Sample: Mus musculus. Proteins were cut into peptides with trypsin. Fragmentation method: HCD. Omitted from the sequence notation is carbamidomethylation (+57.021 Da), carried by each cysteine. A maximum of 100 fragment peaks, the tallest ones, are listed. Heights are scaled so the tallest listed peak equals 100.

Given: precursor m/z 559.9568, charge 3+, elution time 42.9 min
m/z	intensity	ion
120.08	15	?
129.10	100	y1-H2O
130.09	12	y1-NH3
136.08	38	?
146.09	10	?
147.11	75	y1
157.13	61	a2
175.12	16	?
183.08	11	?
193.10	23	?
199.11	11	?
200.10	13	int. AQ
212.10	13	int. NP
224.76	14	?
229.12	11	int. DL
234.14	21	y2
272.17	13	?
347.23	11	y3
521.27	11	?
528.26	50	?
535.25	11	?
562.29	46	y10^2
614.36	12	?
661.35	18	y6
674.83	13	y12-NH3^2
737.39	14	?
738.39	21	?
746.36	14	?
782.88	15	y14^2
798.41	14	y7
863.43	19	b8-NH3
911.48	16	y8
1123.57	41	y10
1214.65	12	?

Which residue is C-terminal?
Lysine [K].

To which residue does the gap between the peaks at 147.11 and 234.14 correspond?
Here the gap is 87.03, a match for serine (S) with its residue mass of 87.03.

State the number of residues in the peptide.
Its length is 15 residues.

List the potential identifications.
* LAQQNPDLHNAELSK (prob. 0.99)